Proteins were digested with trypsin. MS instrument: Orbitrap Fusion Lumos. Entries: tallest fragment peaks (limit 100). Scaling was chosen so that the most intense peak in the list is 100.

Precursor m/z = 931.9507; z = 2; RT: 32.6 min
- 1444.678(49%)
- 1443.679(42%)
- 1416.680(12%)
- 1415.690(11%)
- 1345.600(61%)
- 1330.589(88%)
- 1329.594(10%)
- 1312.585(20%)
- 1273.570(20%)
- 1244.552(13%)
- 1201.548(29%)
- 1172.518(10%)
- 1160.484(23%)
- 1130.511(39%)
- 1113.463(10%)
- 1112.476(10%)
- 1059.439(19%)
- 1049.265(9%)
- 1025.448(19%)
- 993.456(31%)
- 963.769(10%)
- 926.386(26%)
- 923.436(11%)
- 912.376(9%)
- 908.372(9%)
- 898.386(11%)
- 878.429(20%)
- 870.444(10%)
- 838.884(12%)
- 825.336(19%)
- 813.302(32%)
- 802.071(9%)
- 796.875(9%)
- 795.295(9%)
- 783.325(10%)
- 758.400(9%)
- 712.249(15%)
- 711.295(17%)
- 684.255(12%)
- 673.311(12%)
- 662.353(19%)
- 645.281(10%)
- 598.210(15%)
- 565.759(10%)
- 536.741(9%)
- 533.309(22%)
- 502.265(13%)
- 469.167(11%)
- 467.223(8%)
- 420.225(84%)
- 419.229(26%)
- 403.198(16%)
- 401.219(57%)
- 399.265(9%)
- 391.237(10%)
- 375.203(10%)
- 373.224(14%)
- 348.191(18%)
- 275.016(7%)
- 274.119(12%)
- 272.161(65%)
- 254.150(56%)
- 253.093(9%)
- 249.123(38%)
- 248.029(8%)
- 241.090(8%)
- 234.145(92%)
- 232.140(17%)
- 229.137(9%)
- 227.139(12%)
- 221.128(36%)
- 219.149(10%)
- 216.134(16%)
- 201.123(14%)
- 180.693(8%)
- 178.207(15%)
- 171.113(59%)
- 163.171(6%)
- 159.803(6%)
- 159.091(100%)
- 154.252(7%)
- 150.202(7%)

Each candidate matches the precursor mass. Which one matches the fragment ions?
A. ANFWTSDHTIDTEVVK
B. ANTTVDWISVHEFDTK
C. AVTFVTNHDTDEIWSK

AVTFVTNHDTDEIWSK, choice C. Ion matches (b and y): 0 for A, 0 for B and 19 for C.

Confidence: confident
What each peak is: y2 (234.145), y3 (420.225), y4 (533.309), y5 (662.353), y7 (878.429), y8 (993.456), y9 (1130.511), y9^2 (565.759), y10 (1244.552), y11 (1345.600), y11^2 (673.311), y12 (1444.678), b2 (171.113), b3 (272.161), b4 (419.229), b8 (870.444), b11 (1201.548), b12 (1330.589), b13 (1443.679), y2-H2O (216.134), y3-NH3 (403.198), b3-H2O (254.150), b4-H2O (401.219), b12-H2O (1312.585), a4 (391.237), a13 (1415.690), precursor-NH3^2 (923.436), internal VT (201.123), internal TF-CO (221.128), internal TF (249.123), internal HD (253.093), internal WS (274.119), internal VTF (348.191), internal HDTD (469.167), W immonium (159.091)